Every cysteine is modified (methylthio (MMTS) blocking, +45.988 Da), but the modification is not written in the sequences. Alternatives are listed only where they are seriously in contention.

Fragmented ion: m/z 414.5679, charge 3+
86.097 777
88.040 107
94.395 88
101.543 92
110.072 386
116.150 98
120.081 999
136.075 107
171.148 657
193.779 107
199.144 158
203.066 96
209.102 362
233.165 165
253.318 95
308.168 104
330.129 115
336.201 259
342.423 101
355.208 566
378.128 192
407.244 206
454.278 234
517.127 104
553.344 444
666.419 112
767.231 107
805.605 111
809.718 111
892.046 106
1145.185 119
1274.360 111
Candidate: VVDDFIVVHAK, firm, 99%
Formula: C58H92N14O16
Precursor error: +0.2 ppm
Explained intensity: 72%
Backbone bonds with an ion: 4 of 10
Source protein: Alpha-crystallin A chain-like (LOC103512951, A0A1S3D7B6)
Position in protein: 93-103
Organism: Diaphorina citri
Residues whose order the peaks leave open: D3-I6, H9-K11
Assigned peaks:
86.097 777 Imm-L/I
88.040 107 Imm-D
94.395 88 n/a
101.543 92 n/a
110.072 386 Imm-H
116.150 98 n/a
120.081 999 Imm-F
136.075 107 n/a
171.148 657 a2
193.779 107 n/a
199.144 158 b2
203.066 96 n/a
209.102 362 internal HA
233.165 165 n/a
253.318 95 n/a
308.168 104 internal VHA
330.129 115 internal VDD
336.201 259 internal VVH
342.423 101 n/a
355.208 566 y3
378.128 192 internal DDF
407.244 206 n/a
454.278 234 y4
517.127 104 n/a
553.344 444 y5
666.419 112 n/a
767.231 107 n/a
805.605 111 n/a
809.718 111 n/a
892.046 106 n/a
1145.185 119 n/a
1274.360 111 n/a

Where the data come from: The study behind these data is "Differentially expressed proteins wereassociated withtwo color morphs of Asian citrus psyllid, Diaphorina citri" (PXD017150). Biological source: Diaphorina citri. Digestion was done with trypsin. Tandem mass spectra were obtained on Q Exactive.